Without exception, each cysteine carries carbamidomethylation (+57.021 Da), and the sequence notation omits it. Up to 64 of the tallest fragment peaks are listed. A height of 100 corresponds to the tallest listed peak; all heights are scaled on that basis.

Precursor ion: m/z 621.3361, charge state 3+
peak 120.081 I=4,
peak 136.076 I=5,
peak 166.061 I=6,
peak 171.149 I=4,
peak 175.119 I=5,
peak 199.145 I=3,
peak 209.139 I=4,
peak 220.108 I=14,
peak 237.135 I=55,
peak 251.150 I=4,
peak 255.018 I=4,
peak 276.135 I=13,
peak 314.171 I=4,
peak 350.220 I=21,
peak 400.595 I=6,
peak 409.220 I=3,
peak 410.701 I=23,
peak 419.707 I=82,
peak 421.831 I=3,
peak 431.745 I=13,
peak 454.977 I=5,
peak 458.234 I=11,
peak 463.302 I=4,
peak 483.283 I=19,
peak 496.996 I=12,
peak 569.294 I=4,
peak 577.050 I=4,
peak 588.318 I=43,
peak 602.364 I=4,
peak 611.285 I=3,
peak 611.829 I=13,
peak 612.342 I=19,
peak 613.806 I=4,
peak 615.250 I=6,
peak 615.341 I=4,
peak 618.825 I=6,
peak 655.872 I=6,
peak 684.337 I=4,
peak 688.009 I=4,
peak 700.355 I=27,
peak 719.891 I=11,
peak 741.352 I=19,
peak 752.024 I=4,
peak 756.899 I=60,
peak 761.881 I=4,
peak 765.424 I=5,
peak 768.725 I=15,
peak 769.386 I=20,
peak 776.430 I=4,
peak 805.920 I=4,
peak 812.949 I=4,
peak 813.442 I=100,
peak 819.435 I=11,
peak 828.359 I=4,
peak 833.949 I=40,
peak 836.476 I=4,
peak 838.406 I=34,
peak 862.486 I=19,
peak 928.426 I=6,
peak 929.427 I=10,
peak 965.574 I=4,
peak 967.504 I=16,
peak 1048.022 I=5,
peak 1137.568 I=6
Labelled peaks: 175.12 = y1+; 409.22 = y3+; 765.42 = y6+; 862.49 = y7+; 431.75 = y7++; 1137.57 = y10+; 569.29 = y10++; 618.83 = y11++; 700.36 = y12++; 756.90 = y13++; 813.44 = y14++; 588.32 = y15+++; 237.14 = b2+; 350.22 = b3+; 463.30 = b4+; 209.14 = a2+; 615.34 = precursor-H2O+++; 120.08 = imm F; 136.08 = imm Y
Best hit: VHILYVGSMPLKN(deam)SFR
Match probability: 99%
Mods: deamidation on N13
Molecular formula: C86H136N22O22S
Monoisotopic mass: 1860.9920 Da
Precursor error: -3.0 ppm
Matched intensity: 44%
Organism: Homo sapiens
Precursor neutral mass: 1860.986 Da
Order not shown by the fragments: G7-M9, L11-N13, S14-F15

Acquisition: Source organism: Homo sapiens. The digestion used trypsin. Fragmented using HCD.